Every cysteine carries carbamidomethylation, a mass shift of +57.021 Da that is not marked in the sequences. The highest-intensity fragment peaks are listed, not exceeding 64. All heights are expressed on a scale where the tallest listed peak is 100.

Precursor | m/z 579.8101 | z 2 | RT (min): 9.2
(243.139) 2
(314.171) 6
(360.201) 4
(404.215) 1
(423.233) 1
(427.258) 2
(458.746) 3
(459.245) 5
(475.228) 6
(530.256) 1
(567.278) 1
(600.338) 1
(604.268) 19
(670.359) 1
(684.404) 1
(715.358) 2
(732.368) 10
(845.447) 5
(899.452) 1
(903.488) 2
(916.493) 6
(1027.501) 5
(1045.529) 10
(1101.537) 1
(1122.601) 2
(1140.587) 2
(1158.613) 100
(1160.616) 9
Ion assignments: 360.201 is y4; 475.228 is y5 +N(+0.98); 604.268 is y6 +E; 732.368 is y7 +K; 845.447 is y8 +L; 423.233 is y8 2+; 916.493 is y9 +A; 458.746 is y9 2+; 1045.529 is y10 +E; 314.171 is b3 +LEA; 427.258 is b4 +L; 684.404 is b6 +KE; 899.452 is y9-NH3; 1027.501 is y10-H2O; 1158.613 is prec
Potential peptides:
1. LEALKEN(+0.98)GGAR (confident)
Monoisotopic mass: 1157.6041 Da | Matched intensity: 85% | Bonds covered: 7 of 10 | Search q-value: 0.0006 | Measured neutral mass: 1157.606 Da | Stretches of unproven order: G8-R11

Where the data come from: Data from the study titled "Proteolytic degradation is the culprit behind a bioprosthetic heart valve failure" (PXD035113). Organism: Homo sapiens. The digesting enzyme was trypsin. Analysis was carried out on maXis.